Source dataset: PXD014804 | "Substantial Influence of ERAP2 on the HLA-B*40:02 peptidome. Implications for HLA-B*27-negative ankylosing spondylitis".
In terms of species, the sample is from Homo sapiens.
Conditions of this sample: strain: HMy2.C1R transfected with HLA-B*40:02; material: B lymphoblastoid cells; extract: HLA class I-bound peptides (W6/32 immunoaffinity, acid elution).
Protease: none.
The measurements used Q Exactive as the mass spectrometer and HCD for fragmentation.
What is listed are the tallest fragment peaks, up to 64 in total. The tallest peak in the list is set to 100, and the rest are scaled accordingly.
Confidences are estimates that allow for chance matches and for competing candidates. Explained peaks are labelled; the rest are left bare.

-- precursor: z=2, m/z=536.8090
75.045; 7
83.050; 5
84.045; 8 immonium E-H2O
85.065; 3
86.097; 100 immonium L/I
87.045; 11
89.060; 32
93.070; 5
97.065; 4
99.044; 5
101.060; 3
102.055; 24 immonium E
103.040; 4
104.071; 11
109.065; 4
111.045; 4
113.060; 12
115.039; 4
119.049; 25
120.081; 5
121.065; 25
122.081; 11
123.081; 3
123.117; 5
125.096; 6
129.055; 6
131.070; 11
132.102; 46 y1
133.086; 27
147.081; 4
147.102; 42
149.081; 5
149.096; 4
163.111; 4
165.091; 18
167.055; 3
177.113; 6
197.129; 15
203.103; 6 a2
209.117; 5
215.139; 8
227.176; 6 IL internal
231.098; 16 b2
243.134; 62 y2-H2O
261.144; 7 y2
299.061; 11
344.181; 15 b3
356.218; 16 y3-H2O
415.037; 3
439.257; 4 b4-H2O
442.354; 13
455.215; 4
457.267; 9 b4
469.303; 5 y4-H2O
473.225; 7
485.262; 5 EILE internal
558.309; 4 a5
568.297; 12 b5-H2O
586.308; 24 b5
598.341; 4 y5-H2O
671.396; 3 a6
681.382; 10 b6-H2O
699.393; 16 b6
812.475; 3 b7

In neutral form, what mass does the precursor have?
From (m/z − 1.00728) × 2 we get 1071.603 Da.

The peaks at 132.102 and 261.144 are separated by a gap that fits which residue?
For a gap of 129.042, the match is glutamate (E), with residue mass 129.043.

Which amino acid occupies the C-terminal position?
The residue is leucine or isoleucine (L/I).

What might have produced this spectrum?
TEILEILEI
Reliability: 0.99

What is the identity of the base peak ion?
For m/z 86.097, the assignment is immonium L/I: the immonium ion of leucine or isoleucine.

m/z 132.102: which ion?
m/z 132.102: y1, the last residue (I), charge 1+.